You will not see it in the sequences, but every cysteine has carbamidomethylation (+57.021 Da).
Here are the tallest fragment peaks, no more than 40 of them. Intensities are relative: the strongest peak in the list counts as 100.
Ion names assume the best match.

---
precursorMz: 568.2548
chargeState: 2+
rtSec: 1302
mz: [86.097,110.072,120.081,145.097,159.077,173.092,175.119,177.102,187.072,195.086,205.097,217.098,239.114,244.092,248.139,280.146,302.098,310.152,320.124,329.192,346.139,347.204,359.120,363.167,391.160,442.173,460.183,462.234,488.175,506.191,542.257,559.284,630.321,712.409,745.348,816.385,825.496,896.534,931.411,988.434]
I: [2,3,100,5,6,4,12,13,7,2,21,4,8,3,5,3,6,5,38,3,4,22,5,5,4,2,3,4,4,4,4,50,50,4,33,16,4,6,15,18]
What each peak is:
y(1)	175.119
y(3)	347.204
y(4)	462.234
y(5)	559.284
y(5)^2+	280.146
y(6)	630.321
y(7)	745.348
y(8)	816.385
y(9)	931.411
y(10)	988.434
b(2)	205.097
b(3)	320.124
b(4)	391.160
b(5)	506.191
y(3)-H2O	329.192
y(5)-NH3	542.257
b(5)-H2O	488.175
a(2)	177.102
a(4)	363.167
internal TA-CO	145.097
internal DA-CO	159.077
internal TA	173.092
internal DA	187.072
internal GDA	244.092
internal DAD	302.098
internal GDAD	359.120
imm F	120.081
Candidates: {"FGDADAPDTAR": 0.99}
Source protein: Phosphoribosylformylglycinamidine synthase subunit PurL (purL, Q0RB35)
Species: Frankia alni
Likely co-fragmented peptide: THAIGQVVPGR, charge 2, m/z 567.82; its peaks: b(2) 239.114, b(3) 310.152, y(7) 712.409, y(8) 825.496, y(9) 896.534

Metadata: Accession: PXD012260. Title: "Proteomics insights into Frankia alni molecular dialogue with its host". Sample from Frankia alni ACN14a. Sample details: strain: ACN14a. Protein digestion was performed with trypsin. The peptides were measured on Q Exactive.